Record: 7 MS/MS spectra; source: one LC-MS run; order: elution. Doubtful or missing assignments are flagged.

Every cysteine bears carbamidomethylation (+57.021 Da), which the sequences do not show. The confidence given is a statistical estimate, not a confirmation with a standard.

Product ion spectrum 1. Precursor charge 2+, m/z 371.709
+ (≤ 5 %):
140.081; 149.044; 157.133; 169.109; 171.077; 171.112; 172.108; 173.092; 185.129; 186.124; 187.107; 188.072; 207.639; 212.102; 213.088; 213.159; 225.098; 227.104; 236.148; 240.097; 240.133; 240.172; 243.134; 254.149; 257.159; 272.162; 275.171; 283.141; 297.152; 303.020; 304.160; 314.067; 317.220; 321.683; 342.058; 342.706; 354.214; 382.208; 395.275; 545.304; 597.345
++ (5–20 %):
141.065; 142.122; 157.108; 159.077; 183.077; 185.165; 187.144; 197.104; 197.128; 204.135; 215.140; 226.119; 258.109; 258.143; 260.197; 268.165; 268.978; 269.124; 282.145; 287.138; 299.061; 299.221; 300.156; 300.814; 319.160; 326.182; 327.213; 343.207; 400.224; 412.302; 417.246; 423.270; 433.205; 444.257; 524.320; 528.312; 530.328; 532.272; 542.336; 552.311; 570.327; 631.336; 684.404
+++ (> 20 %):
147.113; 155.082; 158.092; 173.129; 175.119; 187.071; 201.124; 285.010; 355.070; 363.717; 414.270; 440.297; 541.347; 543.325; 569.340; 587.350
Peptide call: EAGAPGIK (good, 85%); else something unlisted (speculative, 15%)
Share of listed intensity explained: 8% | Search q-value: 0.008
Peak assignments:
147.113: y_1
173.092: a_2
183.077: b_2-H2O
207.639: y_4++
240.097: b_3-H2O
258.109: b_3
260.197: y_2
317.220: y_3
414.270: y_4

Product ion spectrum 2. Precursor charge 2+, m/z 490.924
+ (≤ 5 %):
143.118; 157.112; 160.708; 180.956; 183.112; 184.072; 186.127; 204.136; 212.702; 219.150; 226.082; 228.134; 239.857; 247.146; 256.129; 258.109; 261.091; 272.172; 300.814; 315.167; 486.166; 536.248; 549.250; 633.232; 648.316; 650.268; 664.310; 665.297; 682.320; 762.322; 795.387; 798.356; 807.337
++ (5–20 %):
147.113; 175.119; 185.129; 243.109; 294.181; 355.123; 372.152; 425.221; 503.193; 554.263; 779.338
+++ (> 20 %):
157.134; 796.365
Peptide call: no reliable match

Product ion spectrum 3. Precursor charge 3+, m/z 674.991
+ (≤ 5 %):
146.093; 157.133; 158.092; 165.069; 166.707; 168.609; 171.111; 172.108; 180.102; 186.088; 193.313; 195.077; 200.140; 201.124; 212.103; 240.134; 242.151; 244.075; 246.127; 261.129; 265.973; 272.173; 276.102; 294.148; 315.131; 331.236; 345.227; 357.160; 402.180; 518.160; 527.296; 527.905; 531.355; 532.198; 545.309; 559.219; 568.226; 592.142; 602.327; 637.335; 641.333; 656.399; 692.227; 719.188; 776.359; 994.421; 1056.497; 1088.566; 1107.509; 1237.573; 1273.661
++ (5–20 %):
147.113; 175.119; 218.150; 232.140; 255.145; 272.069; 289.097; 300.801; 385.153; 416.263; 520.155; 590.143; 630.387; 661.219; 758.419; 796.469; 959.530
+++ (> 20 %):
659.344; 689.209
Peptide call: unknown

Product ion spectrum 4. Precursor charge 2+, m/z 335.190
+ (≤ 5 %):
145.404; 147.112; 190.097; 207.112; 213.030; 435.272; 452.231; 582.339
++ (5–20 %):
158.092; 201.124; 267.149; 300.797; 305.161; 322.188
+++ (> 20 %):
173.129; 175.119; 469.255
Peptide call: unidentified

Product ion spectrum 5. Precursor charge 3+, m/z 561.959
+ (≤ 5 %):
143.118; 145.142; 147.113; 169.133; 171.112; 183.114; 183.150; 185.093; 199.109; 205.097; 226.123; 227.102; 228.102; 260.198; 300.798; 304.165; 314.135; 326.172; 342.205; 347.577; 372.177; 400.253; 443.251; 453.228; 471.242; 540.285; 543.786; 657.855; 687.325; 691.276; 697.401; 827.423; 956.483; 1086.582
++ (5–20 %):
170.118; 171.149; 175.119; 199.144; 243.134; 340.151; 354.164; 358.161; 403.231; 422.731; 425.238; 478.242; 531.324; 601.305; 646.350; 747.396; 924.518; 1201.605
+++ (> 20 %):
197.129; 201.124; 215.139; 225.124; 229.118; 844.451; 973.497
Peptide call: not identified
Seems to contain ions of: EIEIDIEPTDKVER (3+, m/z 562.63): y_1 175.119, b_2 243.134, b_3 372.177, y_3 403.231, y_4 531.324, y_5 646.350, y_6 747.396, y_7 844.451, y_8 973.497, y_9 1086.582, y_10 1201.605

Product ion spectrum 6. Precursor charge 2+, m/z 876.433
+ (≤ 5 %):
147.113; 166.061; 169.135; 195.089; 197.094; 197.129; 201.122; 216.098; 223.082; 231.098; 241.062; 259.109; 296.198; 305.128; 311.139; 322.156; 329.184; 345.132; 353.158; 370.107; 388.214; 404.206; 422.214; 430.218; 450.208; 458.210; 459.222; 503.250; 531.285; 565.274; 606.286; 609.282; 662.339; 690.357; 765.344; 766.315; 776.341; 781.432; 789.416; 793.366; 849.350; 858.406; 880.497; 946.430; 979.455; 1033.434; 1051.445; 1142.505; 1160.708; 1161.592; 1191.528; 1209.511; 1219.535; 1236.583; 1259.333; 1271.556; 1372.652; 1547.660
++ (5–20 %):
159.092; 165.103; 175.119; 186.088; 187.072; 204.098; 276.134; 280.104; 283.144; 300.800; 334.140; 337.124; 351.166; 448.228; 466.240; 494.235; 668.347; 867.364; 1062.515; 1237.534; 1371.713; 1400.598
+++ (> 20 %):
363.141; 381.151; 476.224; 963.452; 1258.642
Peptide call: none found

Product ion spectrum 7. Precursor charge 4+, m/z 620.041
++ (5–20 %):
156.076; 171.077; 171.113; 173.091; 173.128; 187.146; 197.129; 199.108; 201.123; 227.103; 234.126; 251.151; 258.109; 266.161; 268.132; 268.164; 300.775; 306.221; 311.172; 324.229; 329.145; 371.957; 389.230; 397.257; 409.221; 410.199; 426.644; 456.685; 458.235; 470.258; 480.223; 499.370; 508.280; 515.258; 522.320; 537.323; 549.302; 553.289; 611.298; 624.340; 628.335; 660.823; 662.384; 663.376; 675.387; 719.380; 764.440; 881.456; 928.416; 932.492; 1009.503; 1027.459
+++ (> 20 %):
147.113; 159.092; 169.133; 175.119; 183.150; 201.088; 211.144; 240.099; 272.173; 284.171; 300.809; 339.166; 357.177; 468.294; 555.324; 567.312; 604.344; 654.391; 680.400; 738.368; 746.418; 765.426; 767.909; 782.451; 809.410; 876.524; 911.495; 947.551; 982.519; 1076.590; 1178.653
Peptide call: VGHGEPSDRADVVMSMATEDFVK (fair, 65%); else something unlisted (speculative, 35%)
Peak assignments:
147.113: y_1
197.129: y_3++
266.161: a_3
480.223: b_5
508.280: y_4
738.368: y_6
809.410: y_7
Apparently also in the isolation window: IPLPTSAPVAEQVSALHK (3+, m/z 620.02): b_2 211.144, y_2 284.171, b_3 324.229, y_3 397.257, y_4 468.294, y_5 555.324, b_7 680.400, y_7 782.451, b_9 876.524, y_8 911.495, y_11 1178.653

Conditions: Species of origin: Rattus norvegicus. Sample conditions: strain: Sprague-Dawley; material: liver; treatment: disulfiram; dose: 100 mg/kg body weight; medium: standard diet; time: 12 weeks. Proteins were subjected to digestion with trypsin. The peptide ions were fragmented by HCD; the mass spectrometer was Q Exactive.